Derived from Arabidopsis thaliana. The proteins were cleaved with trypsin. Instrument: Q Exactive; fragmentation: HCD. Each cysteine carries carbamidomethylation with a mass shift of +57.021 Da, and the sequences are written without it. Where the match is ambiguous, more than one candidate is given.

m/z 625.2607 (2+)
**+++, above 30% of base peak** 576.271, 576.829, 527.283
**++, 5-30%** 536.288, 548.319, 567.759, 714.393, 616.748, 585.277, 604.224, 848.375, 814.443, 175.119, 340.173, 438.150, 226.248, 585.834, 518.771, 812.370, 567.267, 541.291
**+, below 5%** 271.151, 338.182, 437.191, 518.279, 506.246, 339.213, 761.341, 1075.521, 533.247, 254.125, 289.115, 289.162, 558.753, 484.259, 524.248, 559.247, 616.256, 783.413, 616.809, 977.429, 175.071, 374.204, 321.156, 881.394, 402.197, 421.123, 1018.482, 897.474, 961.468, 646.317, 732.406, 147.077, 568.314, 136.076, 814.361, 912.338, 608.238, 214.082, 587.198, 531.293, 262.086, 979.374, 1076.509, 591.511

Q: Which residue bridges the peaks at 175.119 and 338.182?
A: Gap of 163.063 observed, consistent with residue mass 163.063 for tyrosine (Y).

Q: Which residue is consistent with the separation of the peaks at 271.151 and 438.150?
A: Difference 166.999, in line with serine (S) with phosphorylation (residue mass 166.998).

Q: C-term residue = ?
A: Arginine, symbol R.

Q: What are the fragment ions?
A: {"y1": 175.12, "y2": 338.18, "y4": 548.32, "y6": 812.37, "y7": 979.37, "b2": 271.15, "b3": 438.15, "b7": 912.34, "y2-NH3": 321.16, "y4-NH3": 531.29, "y6-H3PO4": 714.39, "y7-H3PO4": 881.39, "b2-NH3": 254.13, "b3-H3PO4": 340.17, "b3-NH3": 421.12, "b5-H3PO4": 604.22, "b7-H3PO4": 814.36, "b8-H3PO4": 977.43, "parent-H3PO4(2+)": 576.27, "parent-H2O(2+)": 616.26, "parent-NH3(2+)": 616.75, "Y immonium": 136.08}

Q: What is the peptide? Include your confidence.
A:
1. NRS[Phospho]PS[Phospho]PLYR | 99%

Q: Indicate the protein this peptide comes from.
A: SRM102 (srm102, Q9FYB2), residues 415 to 423; it is shared, with other genes numbering 4.

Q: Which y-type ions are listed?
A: y1, y2, y4, y6 and y7.